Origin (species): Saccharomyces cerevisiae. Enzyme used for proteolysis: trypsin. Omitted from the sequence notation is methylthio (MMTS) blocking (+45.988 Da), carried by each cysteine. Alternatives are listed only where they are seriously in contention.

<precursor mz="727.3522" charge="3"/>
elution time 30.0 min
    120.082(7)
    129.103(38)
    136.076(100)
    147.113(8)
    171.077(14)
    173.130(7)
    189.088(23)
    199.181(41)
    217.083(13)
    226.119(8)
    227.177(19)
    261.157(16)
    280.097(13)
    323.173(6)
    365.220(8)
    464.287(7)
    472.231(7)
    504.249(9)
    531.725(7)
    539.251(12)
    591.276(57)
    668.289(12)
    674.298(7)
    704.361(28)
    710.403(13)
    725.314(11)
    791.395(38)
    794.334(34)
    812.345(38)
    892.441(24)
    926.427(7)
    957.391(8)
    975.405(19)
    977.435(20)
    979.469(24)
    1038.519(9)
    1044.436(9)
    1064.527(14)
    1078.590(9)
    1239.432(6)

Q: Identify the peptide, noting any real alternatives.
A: IIPPQTDEGSYSTSISNENK
Reliability: secure, 99%

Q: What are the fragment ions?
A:
y1	147.113
y2	261.157
y4	504.249
y5	591.276
y6	704.361
y7	791.395
y8	892.441
y9	979.469
y18^2	977.435
b2	227.177
b10	1038.519
y1-H2O	129.103
a2	199.181
ST-H2O internal	171.077
ST internal	189.088
TD internal	217.083
PQ internal	226.119
PPQ internal	323.173
PPQTD internal	539.251
PPQTDE internal	668.289
imm. Y	136.076